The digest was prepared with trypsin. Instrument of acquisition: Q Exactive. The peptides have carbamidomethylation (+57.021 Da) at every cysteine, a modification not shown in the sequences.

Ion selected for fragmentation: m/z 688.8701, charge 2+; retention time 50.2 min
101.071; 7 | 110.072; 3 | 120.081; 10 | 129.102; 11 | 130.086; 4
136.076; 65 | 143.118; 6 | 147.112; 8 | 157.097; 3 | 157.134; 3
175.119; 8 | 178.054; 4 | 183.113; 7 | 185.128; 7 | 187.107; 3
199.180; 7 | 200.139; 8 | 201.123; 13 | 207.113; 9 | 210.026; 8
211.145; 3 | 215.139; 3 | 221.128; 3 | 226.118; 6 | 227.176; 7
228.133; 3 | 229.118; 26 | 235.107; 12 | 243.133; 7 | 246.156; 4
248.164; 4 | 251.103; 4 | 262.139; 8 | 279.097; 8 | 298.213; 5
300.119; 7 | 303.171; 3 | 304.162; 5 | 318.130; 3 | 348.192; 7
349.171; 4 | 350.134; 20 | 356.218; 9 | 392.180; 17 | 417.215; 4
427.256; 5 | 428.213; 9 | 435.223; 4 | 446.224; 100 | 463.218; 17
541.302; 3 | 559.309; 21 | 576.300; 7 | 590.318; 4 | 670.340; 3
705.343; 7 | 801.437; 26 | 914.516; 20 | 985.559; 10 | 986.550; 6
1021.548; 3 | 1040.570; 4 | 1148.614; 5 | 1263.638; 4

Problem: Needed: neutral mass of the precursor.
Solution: In daltons, 1375.726, from (m/z − 1.00728) × 2.

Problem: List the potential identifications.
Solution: IDYALLEIPSDK [0.99]

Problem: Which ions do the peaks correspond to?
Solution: 129.102 = y1-H2O+, 130.086 = y1-NH3+, 136.076 = imm(Y), 147.112 = y1+, 157.134 = internal-AL-CO, 185.128 = internal-AL, 199.180 = internal-LL-CO, 201.123 = a2+, 207.113 = internal-YA-CO, 211.145 = internal-IP, 215.139 = internal-LE-CO, 227.176 = internal-LL, 229.118 = b2+, 235.107 = internal-YA, 243.133 = internal-LE, 251.103 = internal-DY-CO, 262.139 = y2+, 279.097 = internal-DY, 298.213 = internal-ALL, 300.119 = internal-PSD, 348.192 = internal-YAL, 349.171 = y3+, 350.134 = internal-DYA, 356.218 = internal-LLE, 392.180 = b3+, 427.256 = internal-ALLE, 428.213 = y4-H2O+, 435.223 = a4+, 446.224 = y4+, 463.218 = b4+, 541.302 = y5-H2O+, 559.309 = y5+, 576.300 = b5+, 670.340 = y6-H2O+, 801.437 = y7+, 914.516 = y8+, 985.559 = y9+, 1148.614 = y10+, 1263.638 = y11+

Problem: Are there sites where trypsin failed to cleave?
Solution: The peptide contains none.

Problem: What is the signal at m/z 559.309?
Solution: The ion y5+ accounts for m/z 559.309: the last 5 residues (IPSDK), charge 1+.

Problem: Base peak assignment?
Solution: The annotation at m/z 446.224 is y4+, which stands for the last 4 residues (PSDK), charge 1+.